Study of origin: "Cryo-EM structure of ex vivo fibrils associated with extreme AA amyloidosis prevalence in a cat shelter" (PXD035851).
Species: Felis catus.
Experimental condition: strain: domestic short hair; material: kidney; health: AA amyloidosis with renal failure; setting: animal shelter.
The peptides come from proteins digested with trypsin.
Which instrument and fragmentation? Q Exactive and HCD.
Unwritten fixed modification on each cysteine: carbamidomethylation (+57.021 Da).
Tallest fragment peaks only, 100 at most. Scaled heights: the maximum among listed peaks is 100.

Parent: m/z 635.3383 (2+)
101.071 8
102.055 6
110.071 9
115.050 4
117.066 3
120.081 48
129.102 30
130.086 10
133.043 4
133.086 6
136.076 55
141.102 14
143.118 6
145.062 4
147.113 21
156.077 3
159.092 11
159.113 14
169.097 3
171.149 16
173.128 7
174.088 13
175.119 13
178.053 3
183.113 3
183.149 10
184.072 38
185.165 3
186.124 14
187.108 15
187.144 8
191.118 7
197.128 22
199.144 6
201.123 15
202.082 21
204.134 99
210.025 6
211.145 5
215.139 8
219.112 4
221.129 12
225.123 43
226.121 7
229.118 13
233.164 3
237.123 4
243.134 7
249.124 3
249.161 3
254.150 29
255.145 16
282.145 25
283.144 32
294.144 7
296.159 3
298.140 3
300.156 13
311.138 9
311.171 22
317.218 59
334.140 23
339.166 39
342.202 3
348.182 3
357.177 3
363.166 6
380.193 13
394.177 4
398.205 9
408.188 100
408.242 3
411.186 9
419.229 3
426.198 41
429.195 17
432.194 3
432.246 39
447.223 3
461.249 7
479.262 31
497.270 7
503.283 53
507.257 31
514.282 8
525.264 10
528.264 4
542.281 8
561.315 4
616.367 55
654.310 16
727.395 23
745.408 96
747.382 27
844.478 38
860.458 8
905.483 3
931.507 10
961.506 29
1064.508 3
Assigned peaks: 101.071 (Imm-Q), 102.055 (Imm-E), 115.050 (int GG), 117.066 (int GS-CO), 129.102 (y1-H2O), 130.086 (y1-NH3), 145.062 (int GS), 147.113 (y1), 184.072 (int GGS-H2O), 186.124 (y2-H2O), 187.108 (y2-NH3), 197.128 (a2), 201.123 (int VE-CO), 202.082 (int GGS), 204.134 (y2), 215.139 (int EL-CO), 225.123 (b2), 229.118 (int VE), 243.134 (int EL), 254.150 (a3), 282.145 (b3), 300.156 (int LAD), 311.171 (a4), 317.218 (y3), 339.166 (b4), 342.202 (int VEL), 357.177 (int ADIG), 398.205 (a5), 408.188 (b5-H2O), 426.198 (b5), 429.195 (int ELAD), 432.246 (y4), 497.270 (a6), 503.283 (y5), 507.257 (b6-H2O), 525.264 (b6), 616.367 (y6), 654.310 (b7), 727.395 (y7-H2O), 745.408 (y7), 844.478 (y8), 931.507 (y9)
Hits:
#1 [-17.0265]-QLGGSVELADIGK: 0.99
Modified residues: cyclisation to pyroglutamate on the N-terminus | Calculated mass: 1268.6612 Da | Precursor error: +0.6 ppm | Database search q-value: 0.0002 | Species: Felis catus | Neutral mass: 1268.662 Da